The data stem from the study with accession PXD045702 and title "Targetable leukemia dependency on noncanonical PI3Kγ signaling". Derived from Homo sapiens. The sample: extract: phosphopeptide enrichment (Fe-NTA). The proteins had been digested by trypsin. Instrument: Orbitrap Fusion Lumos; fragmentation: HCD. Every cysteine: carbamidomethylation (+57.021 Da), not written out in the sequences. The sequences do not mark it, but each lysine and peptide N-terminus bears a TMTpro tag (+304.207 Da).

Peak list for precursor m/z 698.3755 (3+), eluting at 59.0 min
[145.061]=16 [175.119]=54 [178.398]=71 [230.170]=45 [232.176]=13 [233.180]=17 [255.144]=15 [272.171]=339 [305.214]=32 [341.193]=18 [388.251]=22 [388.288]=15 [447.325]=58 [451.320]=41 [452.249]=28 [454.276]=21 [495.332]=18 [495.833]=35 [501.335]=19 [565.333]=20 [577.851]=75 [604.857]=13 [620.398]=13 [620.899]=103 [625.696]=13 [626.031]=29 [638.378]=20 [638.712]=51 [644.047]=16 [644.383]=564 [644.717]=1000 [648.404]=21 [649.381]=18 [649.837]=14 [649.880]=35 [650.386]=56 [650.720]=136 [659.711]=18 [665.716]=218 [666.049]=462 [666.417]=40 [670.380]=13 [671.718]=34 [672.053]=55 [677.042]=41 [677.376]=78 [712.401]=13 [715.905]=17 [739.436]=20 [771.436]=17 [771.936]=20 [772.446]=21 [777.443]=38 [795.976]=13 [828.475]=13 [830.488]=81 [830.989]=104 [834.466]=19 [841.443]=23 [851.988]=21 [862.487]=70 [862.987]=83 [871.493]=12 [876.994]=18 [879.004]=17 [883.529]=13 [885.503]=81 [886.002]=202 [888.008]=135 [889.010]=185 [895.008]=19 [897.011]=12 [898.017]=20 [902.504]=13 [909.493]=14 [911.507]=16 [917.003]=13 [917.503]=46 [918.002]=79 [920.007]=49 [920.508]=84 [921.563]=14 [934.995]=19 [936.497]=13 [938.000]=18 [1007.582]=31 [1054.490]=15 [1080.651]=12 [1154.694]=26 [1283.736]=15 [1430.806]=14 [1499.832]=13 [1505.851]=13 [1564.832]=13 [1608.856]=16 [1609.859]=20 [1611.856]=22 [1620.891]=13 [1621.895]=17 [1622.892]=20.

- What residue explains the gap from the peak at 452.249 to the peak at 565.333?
  The peaks are 113.084 apart, matching leucine or isoleucine (L/I) with residue mass 113.084.

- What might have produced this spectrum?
  M[+15.9949]IFEGPNKLS[+79.9663]PR
Confidence in the match: 99%

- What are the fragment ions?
  175.119 (y1), 272.171 (y2), 452.249 (b1), 565.333 (b2), 712.401 (b3), 841.443 (b4), 771.436 (b8(2+)), 255.144 (y2-NH3), 341.193 (y3-H3PO4), 454.276 (y4-H3PO4), 1154.694 (y8-H3PO4), 577.851 (y8-H3PO4(2+)), 1283.736 (y9-H3PO4), 1430.806 (y10-H3PO4), 715.905 (y10-H3PO4(2+)), 772.446 (y11-H3PO4(2+)), 501.335 (b2-CH4SO), 648.404 (b3-CH4SO), 777.443 (b4-CH4SO), 834.466 (b5-CH4SO), 862.487 (b10-H3PO4(2+)), 665.716 (precursor-H3PO4(3+)), 677.042 (precursor-CH4SO(3+)), 305.214 (tag ion), 666.049 (precursor-H3PO4(3+) 13C), 677.376 (precursor-CH4SO(3+) 13C), 771.936 (b8(2+) 13C), 862.987 (b10-H3PO4(2+) 13C)

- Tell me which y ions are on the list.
  y1 and y2.